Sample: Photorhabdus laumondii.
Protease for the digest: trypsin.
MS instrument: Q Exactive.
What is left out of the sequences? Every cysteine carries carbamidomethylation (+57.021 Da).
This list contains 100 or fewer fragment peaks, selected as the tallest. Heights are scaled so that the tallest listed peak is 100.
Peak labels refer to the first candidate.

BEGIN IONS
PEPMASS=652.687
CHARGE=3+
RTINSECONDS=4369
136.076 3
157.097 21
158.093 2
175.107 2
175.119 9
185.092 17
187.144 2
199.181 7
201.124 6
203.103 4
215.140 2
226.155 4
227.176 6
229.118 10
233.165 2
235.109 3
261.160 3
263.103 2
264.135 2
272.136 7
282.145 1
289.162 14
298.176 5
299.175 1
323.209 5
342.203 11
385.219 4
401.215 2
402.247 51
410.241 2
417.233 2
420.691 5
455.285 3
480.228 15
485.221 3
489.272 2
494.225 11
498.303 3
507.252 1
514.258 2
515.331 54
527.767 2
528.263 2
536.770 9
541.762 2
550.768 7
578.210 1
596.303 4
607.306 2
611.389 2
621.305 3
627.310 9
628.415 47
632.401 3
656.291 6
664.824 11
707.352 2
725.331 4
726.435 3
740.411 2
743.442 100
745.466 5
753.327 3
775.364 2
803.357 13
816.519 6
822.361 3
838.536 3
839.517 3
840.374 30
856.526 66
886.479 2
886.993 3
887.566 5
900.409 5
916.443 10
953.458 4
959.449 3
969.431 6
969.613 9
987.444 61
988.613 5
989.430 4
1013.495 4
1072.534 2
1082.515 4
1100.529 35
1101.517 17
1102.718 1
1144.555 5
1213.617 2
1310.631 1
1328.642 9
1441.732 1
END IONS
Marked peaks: 175.12 -> y1 +R; 289.16 -> y2 +N; 402.25 -> y3 +I; 515.33 -> y4 +L; 628.42 -> y5 +L; 743.44 -> y6 +D; 856.53 -> y7 +L; 969.61 -> y8 +L; 886.48 -> y15(2+); 185.09 -> b2 +SP; 282.15 -> b3 +P; 410.24 -> b4 +K; 596.30 -> b6 +GE; 840.37 -> b8 +ED; 420.69 -> b8(2+); 987.44 -> b9 +F; 494.23 -> b9(2+); 1100.53 -> b10 +L; 550.77 -> b10(2+); 1213.62 -> b11 +L; 607.31 -> b11(2+); 1328.64 -> b12 +D; 664.82 -> b12(2+); 1441.73 -> b13 +L; 158.09 -> y1-NH3; 272.14 -> y2-NH3; 385.22 -> y3-NH3; 498.30 -> y4-NH3; 611.39 -> y5-NH3; 264.14 -> b3-H2O; 822.36 -> b8-H2O; 969.43 -> b9-H2O; 485.22 -> b9-H2O(2+); 1082.52 -> b10-H2O; 541.76 -> b10-H2O(2+); 1310.63 -> b12-H2O; 157.10 -> a2; 959.45 -> a9; 1072.53 -> a10; 199.18 -> internal-LL-CO; 201.12 -> internal-LD-CO; 226.16 -> internal-PK; 227.18 -> internal-LL; 229.12 -> internal-LD; 233.17 -> internal-FL-CO; 235.11 -> internal-DF-CO; 261.16 -> internal-FL; 263.10 -> internal-DF; 323.21 -> internal-PPK; 342.20 -> internal-LLD; 455.29 -> internal-LLDL; 489.27 -> internal-DFLL; 656.29 -> internal-PKGEED; 886.99 -> y15(2+) isotope; 1101.52 -> b10 isotope
Best hit: SPPKGEEDFLLDLLINR (99%)
Modified residues: none; Theoretical neutral mass: 1955.0364 Da; Cleavages seen: 13 of 16; From protein: Aconitate hydratase B (acnB, A0A6L9JHQ3); Organism: Photorhabdus laumondii; Residues whose order the peaks leave open: S1-P2, G5-E6, E7-D8